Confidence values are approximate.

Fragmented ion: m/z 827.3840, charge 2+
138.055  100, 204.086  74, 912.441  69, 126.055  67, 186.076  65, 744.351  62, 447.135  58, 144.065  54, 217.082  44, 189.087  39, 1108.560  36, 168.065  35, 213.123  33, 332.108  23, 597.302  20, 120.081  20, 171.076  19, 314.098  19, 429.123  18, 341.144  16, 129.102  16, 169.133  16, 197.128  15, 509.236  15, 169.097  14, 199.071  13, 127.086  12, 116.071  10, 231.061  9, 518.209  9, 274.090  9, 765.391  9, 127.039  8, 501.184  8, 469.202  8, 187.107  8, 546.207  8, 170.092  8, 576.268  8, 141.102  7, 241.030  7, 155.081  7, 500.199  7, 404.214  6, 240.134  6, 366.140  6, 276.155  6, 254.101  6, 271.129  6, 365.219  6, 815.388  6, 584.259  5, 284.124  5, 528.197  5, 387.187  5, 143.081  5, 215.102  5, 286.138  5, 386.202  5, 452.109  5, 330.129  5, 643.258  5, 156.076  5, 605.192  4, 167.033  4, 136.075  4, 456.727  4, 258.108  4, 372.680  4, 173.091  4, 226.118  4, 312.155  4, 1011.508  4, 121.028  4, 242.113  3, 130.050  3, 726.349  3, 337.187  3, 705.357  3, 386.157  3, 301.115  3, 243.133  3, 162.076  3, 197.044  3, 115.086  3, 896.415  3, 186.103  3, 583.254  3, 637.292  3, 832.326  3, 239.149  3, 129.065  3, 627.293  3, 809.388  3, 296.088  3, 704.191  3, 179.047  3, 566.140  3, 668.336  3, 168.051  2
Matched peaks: y9 = 912.441, y7 = 744.351, b4 = 447.135, b2 = 217.082, a2 = 189.087, y11 = 1108.560, b3 = 332.108, int PAGDQK = 597.302, b3-H2O = 314.098, b4-H2O = 429.123, int PAGD = 341.144, int PAPAGD = 509.236, b2-H2O = 199.071, a5 = 518.209, int PAGDQ = 469.202, b5 = 546.207, y5 = 576.268, y3 = 404.214, int APA = 240.134, y2 = 276.155, int PVPA = 365.219, y8 = 815.388, b5-H2O = 528.197, y3-NH3 = 387.187, y3-H2O = 386.202, int DDV = 330.129, b6 = 643.258, y9++ = 456.727, int PAG = 226.118, int DVP = 312.155, y10 = 1011.508, y1-H2O = 130.050, int PAPA = 337.187, int GDQ = 301.115
Candidate: DTDDVPVPAPAGDQKE, 0.99
PTMs: none; Elemental formula: C69H108N18O29; Precursor mass error: +0.3 ppm; Intensity explained: 41%; Bonds covered: 11 of 15; Protein match: Nucleobindin-1 (NUCB1, Q02818); Residues: 425-440; Neutral mass: 1652.753 Da; Residues whose order the peaks leave open: D1-T2, P10-A11, G12-D13, K15-E16

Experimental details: The sample was taken from Homo sapiens. Conditions of this sample: material: urine; method: CE-MS/MS, Orbitrap Velos, positive mode, HCD. No protease was used to prepare these peptides.